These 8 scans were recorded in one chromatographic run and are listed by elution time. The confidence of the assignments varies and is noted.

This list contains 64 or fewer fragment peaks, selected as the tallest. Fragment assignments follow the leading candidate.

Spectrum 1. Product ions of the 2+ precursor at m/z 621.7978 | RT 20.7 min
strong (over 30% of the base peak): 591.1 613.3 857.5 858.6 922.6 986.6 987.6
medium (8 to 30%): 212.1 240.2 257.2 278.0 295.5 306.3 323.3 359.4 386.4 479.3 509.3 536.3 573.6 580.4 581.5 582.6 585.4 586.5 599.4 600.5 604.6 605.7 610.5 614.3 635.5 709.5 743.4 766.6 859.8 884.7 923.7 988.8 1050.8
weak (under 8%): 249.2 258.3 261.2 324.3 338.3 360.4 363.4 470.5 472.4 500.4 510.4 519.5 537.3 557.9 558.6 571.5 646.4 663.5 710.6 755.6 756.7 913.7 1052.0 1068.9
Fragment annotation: y2 +YR 338.3 | y4 +GN 509.3 | y5 +A 580.4 | y6 +Y 743.4 | y7 +N 857.5 | y8 +E 986.6 | y9^2 +K 557.9 | b2 +[+57.0215]-AK 257.2 | b3 +E 386.4 | b4 +N 500.4 | b5 +Y 663.5 | b2-NH3 240.2 | b5-NH3 646.4 | a4 472.4 | precursor-H2O^2 613.3 | y4 M+1 510.4 | y5 M+1 581.5 | y8 M+1 987.6
Proposed peptide: [+57.0215]-AKENYAGNYR - 45%; AK[+57.0215]ENYAGNYR - 25%

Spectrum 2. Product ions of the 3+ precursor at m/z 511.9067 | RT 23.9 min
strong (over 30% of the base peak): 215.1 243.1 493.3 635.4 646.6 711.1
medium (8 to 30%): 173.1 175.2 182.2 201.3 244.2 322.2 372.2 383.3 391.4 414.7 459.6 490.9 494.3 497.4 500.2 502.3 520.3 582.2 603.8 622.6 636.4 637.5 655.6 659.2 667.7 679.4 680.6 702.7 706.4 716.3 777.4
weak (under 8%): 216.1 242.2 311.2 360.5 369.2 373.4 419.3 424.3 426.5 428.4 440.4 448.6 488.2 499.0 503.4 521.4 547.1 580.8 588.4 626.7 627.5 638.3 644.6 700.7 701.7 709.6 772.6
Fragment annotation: none made
Proposed peptide: unknown

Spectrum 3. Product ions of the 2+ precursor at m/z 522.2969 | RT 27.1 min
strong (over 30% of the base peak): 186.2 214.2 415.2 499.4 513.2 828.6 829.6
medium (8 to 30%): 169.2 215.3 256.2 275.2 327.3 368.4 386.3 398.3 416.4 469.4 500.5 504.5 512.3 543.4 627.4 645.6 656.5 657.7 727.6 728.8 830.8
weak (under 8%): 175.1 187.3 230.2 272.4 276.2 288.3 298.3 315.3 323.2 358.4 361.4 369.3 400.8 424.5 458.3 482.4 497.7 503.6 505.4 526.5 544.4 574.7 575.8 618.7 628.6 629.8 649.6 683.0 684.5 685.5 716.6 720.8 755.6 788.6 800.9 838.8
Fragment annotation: y3-H2O 398.3 | b2-H2O 298.3 | b4-H2O 482.4 | precursor-H2O^2 513.2
Proposed peptide: E[+57.0215]EAIKQLR - 20%; EE[+57.0215]AIKQLR - 10%; [+57.0215]-EEAIKQLR - 5%

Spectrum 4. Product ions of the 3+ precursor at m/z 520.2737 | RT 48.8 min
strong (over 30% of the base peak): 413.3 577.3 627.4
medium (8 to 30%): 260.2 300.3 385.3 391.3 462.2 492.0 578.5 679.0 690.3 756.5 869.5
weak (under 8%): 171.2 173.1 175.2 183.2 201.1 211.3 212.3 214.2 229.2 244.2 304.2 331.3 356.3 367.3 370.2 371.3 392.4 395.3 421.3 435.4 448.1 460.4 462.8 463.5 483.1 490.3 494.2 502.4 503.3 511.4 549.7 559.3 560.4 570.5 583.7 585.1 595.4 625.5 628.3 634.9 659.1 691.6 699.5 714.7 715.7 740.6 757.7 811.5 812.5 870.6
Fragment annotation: y1 +R 175.2 | y2 +E 304.2 | y3 +S 391.3 | y4 +A 462.2 | y5 +D 577.3 | y6 +L 690.3 | y10^2 595.4 | b3 +[+57.0215]-KIA 370.2 | b5 +EQ 627.4 | b6 +E 756.5 | b7 +L 869.5 | b8^2 +L 492.0 | y5-H2O 559.3 | y3 M+1 392.4 | y5-H2O M+1 560.4 | y5 M+1 578.5 | b7 M+1 870.6
Proposed peptide: [+57.0215]-KIAEQELLDASER - 55%; K[+57.0215]IAEQELLDASER - 15%

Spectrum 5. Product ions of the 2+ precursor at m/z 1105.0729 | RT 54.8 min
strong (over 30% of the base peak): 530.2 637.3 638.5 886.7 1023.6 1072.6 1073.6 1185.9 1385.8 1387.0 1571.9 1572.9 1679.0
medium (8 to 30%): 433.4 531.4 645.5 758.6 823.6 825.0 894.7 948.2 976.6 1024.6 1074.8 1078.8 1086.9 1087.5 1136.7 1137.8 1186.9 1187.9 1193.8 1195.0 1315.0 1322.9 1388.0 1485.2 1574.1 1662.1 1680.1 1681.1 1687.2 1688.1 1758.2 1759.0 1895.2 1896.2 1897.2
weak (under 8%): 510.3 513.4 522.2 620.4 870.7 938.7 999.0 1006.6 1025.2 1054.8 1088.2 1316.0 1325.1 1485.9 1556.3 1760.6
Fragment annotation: y4 530.2 | y5 +D 645.5 | y6 +I 758.6 | y7 +Q 886.7 | y9 +GE 1072.6 | y10 +L 1185.9 | y11 +E 1315.0 | y12 +A 1385.8 | y13 +V 1485.2 | y14 +S 1571.9 | y15 +D 1687.2 | y16 +A 1758.2 | y17 +H 1895.2 | y17^2 948.2 | y4-NH3 513.4 | y9-H2O 1054.8 | y16-H2O^2 870.7 | b5-H2O 620.4 | b9-H2O 1006.6 | b15-H2O 1662.1 | y4 M+1 531.4 | y9 M+1 1073.6 | y10 M+1 1186.9 | y11 M+1 1316.0 | y12 M+1 1387.0 | y14 M+1 1572.9 | y15 M+1 1688.1 | y17 M+1 1896.2
Proposed peptide: KK[+58.0055]HADSVAELGEQIDNLQR - 20%; K[+58.0055]KHADSVAELGEQIDNLQR - 20%

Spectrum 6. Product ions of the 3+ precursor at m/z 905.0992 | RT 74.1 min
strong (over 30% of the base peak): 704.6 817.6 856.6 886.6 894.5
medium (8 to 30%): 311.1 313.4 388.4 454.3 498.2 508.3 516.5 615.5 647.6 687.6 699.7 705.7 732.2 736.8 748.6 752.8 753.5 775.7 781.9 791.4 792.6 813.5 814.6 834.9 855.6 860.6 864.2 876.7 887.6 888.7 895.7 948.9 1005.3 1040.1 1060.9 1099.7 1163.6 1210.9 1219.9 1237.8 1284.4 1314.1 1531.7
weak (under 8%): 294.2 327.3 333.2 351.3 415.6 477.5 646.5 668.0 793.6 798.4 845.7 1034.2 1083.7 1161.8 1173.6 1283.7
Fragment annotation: y4 516.5 | y5 +M 647.6 | y6 +G 704.6 | y7 +L 817.6 | y21^3 813.5 | b9 1083.7 | b16^2 948.9 | b18^2 +LG 1034.2 | b19^2 +M 1099.7 | b20^2 +Q 1163.6 | y22-H2O^2 1283.7 | y3 or b3-H2O 388.4 | y6 M+1 705.7
Proposed peptide: EFEM[+15.9949]SN[+0.9840]LQSKIEDEQALGMQLQK - 45%; EFEM[+15.9949]SNLQSKIEDEQ[+0.9840]ALGMQLQK - 20%; EFEM[+15.9949]SNLQ[+0.9840]SKIEDEQALGMQLQK - 15%

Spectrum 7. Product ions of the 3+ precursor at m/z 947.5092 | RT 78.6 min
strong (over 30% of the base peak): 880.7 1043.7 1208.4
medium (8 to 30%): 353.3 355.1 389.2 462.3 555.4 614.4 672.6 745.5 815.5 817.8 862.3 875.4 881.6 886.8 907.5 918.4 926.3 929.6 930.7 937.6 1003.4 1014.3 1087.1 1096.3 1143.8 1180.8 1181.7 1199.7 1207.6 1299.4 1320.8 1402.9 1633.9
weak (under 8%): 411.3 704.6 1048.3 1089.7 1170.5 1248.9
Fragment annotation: y6 745.5 | y9 +N[+0.9840]ND 1089.7 | y15^2 886.8 | y16^2 +T 937.6 | y18^2 +PD 1043.7 | y19^2 +S 1087.1 | y20^2 +I 1143.8 | y21^2 +E 1208.4 | y23^2 +PK 1320.8 | y23^3 880.7 | b5 555.4 | b19^2 1048.3 | y5-H2O 614.4 | b20-H2O^2 1096.3
Proposed peptide: TVPKEISPDTTLLDLQN[+0.9840]NDISELRK - 40%; TVPKEISPDTTLLDLQNN[+0.9840]DISELRK - 35%; TVPKEISPDTTLLDLQ[+0.9840]NNDISELRK - 5%

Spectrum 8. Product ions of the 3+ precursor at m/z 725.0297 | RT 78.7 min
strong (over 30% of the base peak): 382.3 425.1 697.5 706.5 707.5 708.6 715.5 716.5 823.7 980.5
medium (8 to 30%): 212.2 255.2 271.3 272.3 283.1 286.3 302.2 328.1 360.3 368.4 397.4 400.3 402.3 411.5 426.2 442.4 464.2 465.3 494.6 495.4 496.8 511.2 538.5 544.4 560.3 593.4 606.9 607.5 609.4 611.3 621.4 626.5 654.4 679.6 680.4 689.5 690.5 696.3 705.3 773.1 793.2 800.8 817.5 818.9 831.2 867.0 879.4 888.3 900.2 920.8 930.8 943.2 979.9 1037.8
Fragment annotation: none made
Proposed peptide: none found

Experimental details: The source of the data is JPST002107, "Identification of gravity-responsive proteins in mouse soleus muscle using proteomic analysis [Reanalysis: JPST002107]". Sample source (organism): Mus musculus. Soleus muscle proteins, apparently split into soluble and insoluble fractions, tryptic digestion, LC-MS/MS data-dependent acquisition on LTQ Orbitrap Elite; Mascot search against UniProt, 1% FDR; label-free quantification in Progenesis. Proteins were cut into peptides with trypsin. The instrument was LTQ Orbitrap Elite, and the fragmentation method was CID. Fragment m/z values are accurate only to about 0.5.